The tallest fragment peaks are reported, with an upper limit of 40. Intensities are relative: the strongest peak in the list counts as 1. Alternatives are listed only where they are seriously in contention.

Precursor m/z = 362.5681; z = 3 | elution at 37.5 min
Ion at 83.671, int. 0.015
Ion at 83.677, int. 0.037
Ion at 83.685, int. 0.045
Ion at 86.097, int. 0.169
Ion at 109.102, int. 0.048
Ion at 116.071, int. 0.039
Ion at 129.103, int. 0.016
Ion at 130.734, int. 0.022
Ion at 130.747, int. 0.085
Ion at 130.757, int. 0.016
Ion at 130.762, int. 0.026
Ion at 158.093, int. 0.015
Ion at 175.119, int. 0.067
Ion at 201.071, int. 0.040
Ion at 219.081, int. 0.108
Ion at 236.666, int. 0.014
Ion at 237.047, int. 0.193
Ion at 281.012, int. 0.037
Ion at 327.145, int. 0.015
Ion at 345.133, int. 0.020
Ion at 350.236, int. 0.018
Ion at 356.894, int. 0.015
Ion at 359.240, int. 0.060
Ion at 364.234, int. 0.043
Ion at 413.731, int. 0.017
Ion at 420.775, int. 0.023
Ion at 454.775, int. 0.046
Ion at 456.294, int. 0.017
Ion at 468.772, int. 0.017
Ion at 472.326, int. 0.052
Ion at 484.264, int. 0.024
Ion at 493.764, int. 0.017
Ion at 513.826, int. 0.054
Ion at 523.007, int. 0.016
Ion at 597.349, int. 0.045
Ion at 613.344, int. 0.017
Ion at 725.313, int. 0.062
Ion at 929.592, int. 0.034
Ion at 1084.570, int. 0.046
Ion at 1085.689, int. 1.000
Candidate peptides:
* RRTSLILAR: 0.99
Formula: C46H88N18O12 | Precursor error: -0.4 ppm | Intensity explained: 60% | Bonds covered: 5 of 8 | Taxon: Homo sapiens | Neutral mass: 1084.682 Da | Stretches of unproven order: R2-L5
Fragment assignments: 175.12 -> y1 | 359.24 -> y3 | 472.33 -> y4 | 236.67 -> y4^2 | 929.59 -> y8 | 364.23 -> b6^2 | 420.78 -> b7^2 | 456.29 -> b8^2 | 158.09 -> y1-NH3 | 484.26 -> b4-NH3 | 597.35 -> b5-NH3 | 356.89 -> prec-NH3^3 | 1085.69 -> prec | 86.10 -> imm(L/I)

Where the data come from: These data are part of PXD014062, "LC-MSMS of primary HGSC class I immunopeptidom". The sample under study is from Homo sapiens. Sample details: material: ovarian tumor tissue; clinical group: high-grade serous ovarian carcinoma; extract: MHC class I immunoprecipitated peptides (W6/32). Which protease was used? None; the peptides were measured undigested. Mass spectrometer used: Q Exactive HF.